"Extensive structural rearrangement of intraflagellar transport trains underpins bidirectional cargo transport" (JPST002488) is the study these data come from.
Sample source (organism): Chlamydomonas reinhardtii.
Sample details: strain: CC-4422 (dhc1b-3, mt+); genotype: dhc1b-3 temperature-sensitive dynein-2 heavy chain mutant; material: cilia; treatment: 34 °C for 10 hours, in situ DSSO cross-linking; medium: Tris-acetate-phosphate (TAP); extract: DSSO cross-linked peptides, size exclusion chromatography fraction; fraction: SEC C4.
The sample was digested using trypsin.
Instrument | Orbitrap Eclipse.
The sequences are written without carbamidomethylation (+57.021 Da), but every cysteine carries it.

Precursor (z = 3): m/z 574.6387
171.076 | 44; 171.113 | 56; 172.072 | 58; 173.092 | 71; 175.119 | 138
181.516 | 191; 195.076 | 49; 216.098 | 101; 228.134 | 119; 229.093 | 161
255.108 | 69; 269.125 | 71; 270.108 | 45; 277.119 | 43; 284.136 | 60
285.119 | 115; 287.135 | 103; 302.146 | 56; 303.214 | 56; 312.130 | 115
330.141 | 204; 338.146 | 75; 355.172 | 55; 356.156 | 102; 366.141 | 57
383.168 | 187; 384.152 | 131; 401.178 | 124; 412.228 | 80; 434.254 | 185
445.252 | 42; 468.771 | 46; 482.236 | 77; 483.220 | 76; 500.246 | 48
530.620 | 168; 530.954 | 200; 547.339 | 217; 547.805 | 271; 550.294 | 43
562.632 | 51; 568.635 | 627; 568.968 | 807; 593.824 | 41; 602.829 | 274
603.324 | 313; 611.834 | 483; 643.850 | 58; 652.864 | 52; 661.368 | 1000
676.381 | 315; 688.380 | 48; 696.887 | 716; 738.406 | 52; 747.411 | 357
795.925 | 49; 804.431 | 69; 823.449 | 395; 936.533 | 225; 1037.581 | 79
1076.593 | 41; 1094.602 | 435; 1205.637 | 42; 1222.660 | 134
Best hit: GGNTAVQGTLFEIMKR, probability 99%
Chemical formula: C74H124N22O23S; Theoretical neutral mass: 1720.8930 Da; Share of listed intensity explained: 86%; Backbone bonds with an ion: 14 of 15; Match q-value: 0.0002; From protein: MIR domain-containing protein (CHLRE_16g665450v5, A0A2K3CTW4)
Peak annotations:
- 171.113: internal-AV
- 172.072: internal-GN
- 173.092: internal-TA
- 175.119: y1
- 216.098: internal-NT
- 228.134: internal-VQ
- 229.093: b3
- 269.125: internal-NTA-H2O
- 277.119: internal-FE
- 287.135: internal-NTA
- 302.146: a4
- 303.214: y2
- 312.130: b4-H2O
- 330.141: b4
- 383.168: b5-H2O
- 384.152: b5-NH3
- 401.178: b5
- 412.228: y6++
- 434.254: y3
- 468.771: y7++
- 482.236: b6-H2O
- 483.220: b6-NH3
- 500.246: b6
- 547.339: y4
- 547.805: y9++
- 568.635: precursor-H2O+++
- 568.968: precursor-NH3+++
- 602.829: y10-H2O++
- 603.324: y10-NH3++
- 611.834: y10++
- 661.368: y11++
- 676.381: y5
- 688.380: y12-NH3++
- 696.887: y12++
- 738.406: y13-H2O++
- 747.411: y13++
- 795.925: y14-NH3++
- 804.431: y14++
- 823.449: y6
- 936.533: y7
- 1037.581: y8
- 1076.593: y9-H2O
- 1094.602: y9
- 1205.637: y10-NH3
- 1222.660: y10